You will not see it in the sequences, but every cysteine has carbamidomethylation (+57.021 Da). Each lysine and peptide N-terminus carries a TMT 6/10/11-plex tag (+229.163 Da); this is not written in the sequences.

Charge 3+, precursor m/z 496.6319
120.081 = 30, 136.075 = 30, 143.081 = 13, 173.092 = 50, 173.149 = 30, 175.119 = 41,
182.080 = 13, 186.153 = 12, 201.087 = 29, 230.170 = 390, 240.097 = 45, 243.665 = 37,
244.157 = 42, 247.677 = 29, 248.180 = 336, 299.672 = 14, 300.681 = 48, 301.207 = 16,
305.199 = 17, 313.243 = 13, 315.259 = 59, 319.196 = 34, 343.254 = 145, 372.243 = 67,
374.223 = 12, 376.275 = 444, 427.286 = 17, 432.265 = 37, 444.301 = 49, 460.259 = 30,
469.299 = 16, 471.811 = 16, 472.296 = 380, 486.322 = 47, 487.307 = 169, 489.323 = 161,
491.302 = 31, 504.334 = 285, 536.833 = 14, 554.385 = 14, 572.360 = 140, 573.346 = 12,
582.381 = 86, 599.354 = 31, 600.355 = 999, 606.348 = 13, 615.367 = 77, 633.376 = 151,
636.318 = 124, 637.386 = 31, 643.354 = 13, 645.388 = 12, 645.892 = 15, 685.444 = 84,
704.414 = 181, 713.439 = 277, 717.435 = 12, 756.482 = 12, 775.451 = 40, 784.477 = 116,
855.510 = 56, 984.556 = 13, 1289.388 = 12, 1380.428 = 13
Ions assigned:
y1: 376.275
y2: 504.334
y3: 633.376
y4: 704.414
y5: 775.451
b1: 343.254
b2: 472.296
b3: 600.355
b4: 713.439
b5: 784.477
b6: 855.510
b7: 984.556
y2-H2O: 486.322
y2-NH3: 487.307
y2-NH3(2+): 244.157
y3-H2O: 615.367
a1: 315.259
a2: 444.301
a3: 572.360
a4: 685.444
a5: 756.482
AA internal: 143.081
AE-CO internal: 173.092
AE internal: 201.087
intact tag: 230.170
Proposed sequence: LEQIAAEQK
How sure: 99%
Molecular formula: C60[13C]8H116N14[15N]2O20
Theoretical neutral mass: 1486.8761 Da
Error: -1.5 ppm
Share of listed intensity explained: 73%
Bonds covered: 8 of 8
Measured neutral mass: 1486.874 Da
Order not fixed by the main ion series: none

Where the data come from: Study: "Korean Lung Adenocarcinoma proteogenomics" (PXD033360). Sample: Homo sapiens. Sample conditions: material: lung tissue; clinical group: never-smoker lung adenocarcinoma without EGFR or ALK alteration; extract: tryptic peptides, high-pH reversed-phase fraction, global proteome; fraction: 12. Peptides were produced with trypsin as the protease. Which instrument and fragmentation? Q Exactive and HCD.